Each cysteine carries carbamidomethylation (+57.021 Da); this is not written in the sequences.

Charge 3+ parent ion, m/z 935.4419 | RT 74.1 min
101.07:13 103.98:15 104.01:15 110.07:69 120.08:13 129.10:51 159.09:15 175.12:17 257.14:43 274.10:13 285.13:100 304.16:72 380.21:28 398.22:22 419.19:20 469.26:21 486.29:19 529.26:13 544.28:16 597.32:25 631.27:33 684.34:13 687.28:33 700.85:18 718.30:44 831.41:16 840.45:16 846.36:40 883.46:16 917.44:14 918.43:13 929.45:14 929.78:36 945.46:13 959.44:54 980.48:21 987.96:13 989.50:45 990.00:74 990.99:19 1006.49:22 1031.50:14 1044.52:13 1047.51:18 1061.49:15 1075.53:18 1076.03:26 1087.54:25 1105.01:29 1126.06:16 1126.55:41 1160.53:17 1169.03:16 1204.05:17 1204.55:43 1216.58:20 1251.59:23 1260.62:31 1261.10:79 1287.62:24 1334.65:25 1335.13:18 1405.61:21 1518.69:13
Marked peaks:
mz,ion
175.12,y1 +R
304.16,y2 +E
419.19,y3 +D
631.27,y5 +PD
718.30,y6 +S
846.36,y7 +Q
959.44,y8 +L
1087.54,y9 +K
544.28,y9²⁺
1216.58,y10 +E
1287.62,y11 +A
700.85,y12²⁺ +I
1204.05,y21²⁺
285.13,b2 +HF
398.22,b3 +L
469.26,b4 +A
597.32,b5 +Q
684.34,b6 +S
831.41,b7 +F
945.46,b8 +N
1251.59,y22-H2O²⁺
380.21,b3-H2O
257.14,a2
929.45,prec-H2O³⁺
929.78,prec-NH3³⁺
101.07,immonium Q
110.07,immonium H
120.08,immonium F
1204.55,y21²⁺ M+1
Peptide call: HFLAQSFNTNEDIAEKLQSPDDER
Estimated probability: 99%
Modifications: none
Elemental formula: C120H182N34O44
Monoisotopic mass: 2803.3049 Da
Share of listed intensity explained: 52%
Bond coverage: 18 of 23
Residues the ladder does not order: H1-F2, T9-D12, P20-D21

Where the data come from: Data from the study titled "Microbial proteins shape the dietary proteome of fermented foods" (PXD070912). Conditions of this sample: material: tempeh; extract: SDS lysate, S-Trap tryptic peptides. The digest was prepared with trypsin. Measured on Orbitrap Exploris 480 (HCD).